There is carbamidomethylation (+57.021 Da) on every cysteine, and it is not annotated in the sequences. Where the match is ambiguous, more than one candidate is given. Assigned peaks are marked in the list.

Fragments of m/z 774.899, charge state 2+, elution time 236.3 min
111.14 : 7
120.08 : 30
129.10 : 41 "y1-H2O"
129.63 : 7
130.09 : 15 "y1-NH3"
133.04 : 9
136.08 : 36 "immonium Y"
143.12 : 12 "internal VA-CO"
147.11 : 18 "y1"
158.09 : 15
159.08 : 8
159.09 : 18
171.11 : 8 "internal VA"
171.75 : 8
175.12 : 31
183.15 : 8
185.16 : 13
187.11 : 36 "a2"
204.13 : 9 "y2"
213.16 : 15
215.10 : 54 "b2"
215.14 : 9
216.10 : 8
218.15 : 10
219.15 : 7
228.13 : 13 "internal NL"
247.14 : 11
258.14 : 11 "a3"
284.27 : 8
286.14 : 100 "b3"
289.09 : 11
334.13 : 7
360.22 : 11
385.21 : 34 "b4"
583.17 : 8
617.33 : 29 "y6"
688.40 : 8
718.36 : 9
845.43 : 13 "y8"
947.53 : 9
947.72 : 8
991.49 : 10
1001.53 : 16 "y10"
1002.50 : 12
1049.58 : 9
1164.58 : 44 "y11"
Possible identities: {"DVAVYGVEVGNLEGK": "99%"}
PTMs: none
Explained intensity: 60%
Cleavages seen: 8 of 14
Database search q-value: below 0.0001
Measured neutral mass: 1547.783 Da

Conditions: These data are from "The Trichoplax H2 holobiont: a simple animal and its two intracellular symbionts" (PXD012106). Species of origin: Trichoplax sp. H2. Sample conditions: material: whole animals. The digesting enzyme was trypsin. MS instrument: Q Exactive | fragmentation: HCD.